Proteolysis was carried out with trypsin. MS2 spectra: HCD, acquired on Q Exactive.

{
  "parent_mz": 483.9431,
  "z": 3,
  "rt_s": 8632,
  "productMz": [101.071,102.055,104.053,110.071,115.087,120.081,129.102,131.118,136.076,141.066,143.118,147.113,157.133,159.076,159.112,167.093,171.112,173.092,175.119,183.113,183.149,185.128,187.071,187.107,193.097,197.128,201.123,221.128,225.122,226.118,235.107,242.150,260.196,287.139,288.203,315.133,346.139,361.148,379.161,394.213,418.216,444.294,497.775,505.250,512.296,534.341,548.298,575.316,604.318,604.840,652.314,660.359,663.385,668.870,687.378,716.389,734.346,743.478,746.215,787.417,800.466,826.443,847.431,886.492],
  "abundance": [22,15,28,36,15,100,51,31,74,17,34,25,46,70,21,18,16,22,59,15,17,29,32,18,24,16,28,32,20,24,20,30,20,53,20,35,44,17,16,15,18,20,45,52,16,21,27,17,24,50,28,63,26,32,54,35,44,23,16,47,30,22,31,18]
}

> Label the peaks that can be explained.
175.119,y1 +R
444.294,y4 +VIG
687.378,y7 +GAD
800.466,y8 +L
497.775,y9^2+ +H[+57.0215]
548.298,y10^2+ +T
604.840,y11^2+ +L
668.870,y12^2+ +Q
242.150,b2 +IQ
660.359,y12-17^2+
225.122,b2-17
101.071,immonium Q
110.071,immonium H

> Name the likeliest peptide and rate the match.
IQLTH[+57.0215]LGADVIGR
Match probability: 0.90